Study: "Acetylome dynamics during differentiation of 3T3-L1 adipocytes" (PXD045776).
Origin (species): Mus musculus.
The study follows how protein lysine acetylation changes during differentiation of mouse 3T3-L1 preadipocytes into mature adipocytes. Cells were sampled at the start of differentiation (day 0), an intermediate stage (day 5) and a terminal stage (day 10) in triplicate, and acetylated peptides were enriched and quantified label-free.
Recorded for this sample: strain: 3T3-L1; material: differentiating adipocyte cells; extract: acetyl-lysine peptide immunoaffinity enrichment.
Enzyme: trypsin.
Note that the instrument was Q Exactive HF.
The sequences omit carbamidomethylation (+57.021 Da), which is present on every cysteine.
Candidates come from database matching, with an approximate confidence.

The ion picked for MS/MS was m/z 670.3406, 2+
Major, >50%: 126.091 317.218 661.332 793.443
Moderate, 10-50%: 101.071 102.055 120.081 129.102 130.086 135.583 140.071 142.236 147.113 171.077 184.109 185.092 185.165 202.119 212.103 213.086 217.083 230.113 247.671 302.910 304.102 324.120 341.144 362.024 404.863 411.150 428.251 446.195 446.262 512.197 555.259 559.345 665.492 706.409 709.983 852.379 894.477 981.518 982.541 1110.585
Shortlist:
1) QTESTSFLEK[Acetyl]K (secure)
Molecular formula: C58H94N14O22
Monoisotopic mass: 1338.6667 Da
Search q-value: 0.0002
Precursor neutral mass: 1338.667 Da
Peak assignments:
ion	m/z
y1+	147.11
y2+	317.22
y3+	446.26
y4+	559.35
y5+	706.41
y6+	793.44
y7+	894.48
y8+	981.52
y9+	1110.59
b2+	230.11
b4+	446.20
y1-H2O+	129.10
y1-NH3+	130.09
y3-H2O+	428.25
b2-H2O+	212.10
b2-NH3+	213.09
b3-H2O+	341.14
a1+	101.07
a2+	202.12
precursor-H2O++	661.33
ES internal	217.08
immonium E	102.06
immonium F	120.08
immonium K(ac)-NH3	126.09